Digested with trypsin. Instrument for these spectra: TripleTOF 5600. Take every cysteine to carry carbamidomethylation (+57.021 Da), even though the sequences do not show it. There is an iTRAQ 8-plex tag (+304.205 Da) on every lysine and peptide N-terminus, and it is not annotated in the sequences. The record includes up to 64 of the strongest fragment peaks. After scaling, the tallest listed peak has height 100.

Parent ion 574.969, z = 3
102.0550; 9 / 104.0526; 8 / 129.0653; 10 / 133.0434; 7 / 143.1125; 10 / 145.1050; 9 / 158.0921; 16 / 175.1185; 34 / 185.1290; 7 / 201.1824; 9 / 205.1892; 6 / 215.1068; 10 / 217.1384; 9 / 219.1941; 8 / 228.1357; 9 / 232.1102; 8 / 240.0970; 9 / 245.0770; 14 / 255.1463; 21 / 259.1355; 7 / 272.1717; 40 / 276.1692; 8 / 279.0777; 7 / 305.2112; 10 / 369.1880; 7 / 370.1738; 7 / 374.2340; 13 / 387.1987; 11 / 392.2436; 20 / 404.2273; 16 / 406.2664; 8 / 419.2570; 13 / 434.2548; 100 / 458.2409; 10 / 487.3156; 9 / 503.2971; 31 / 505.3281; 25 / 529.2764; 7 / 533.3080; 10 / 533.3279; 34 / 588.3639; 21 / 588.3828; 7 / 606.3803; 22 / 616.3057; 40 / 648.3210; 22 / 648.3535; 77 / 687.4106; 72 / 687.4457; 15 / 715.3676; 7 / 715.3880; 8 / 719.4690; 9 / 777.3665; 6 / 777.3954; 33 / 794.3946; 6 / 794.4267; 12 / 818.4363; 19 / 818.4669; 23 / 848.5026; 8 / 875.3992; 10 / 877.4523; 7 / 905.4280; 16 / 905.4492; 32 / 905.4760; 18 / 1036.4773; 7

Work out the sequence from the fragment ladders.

In neutral form, the 3+ precursor at m/z 574.969 has a mass of 1721.885 Da.

Starting from water plus a proton (19.018), the y series reads from the C-terminus:
y1 175.1185: +156.1007 = R
y2 276.1692: +101.0507 = T
y3 404.2273: +128.0581 = Q
y4 503.2971: +99.0698 = V
y6 687.4106: +184.1135 = possibly A + L/I
y7 818.4669: +131.0563 = M
Remaining mass between the last y ion and MH+: 904.43 = an open gap

Stepping through the b ions from the N-terminus, beginning from a proton (1.007):
b1 434.2548: +433.2475 = E with the terminal +304.21
b2 533.3279: +99.0731 = V
b3 648.3535: +115.0256 = D
b4 777.3954: +129.0419 = E
b5 905.4492: +128.0538 = Q
b6 1036.4773: +131.0281 = M

Together the steps give EVDEQM(184.1135 Da)VQTR, with each open stretch written as its mass.

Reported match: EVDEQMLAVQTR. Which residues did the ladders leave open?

Gap 184.1135 -> LA (184.121)
Calculated mass 1721.892 Da; observed 1721.885 Da.

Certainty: secure, 99%
Fragment ions:
102.0550: imm E
104.0526: imm M
158.0921: y1-NH3
175.1185: y1
185.1290: internal LA
228.1357: internal VQ
245.0770: internal DE
259.1355: y2-NH3
276.1692: y2
305.2112: whole tag
387.1987: y3-NH3
404.2273: y3
406.2664: a1
434.2548: b1
503.2971: y4
505.3281: a2
529.2764: y9-H2O^2
533.3279: b2
648.3535: b3
687.4106: y6
777.3954: b4
818.4669: y7
905.4492: b5
1036.4773: b6
Likely interfering peptide: SITLECVSAGEPR (3+, m/z 574.97): y2 272.1717, y4 458.2409, b3 606.3803, y6 616.3057, b5 848.5026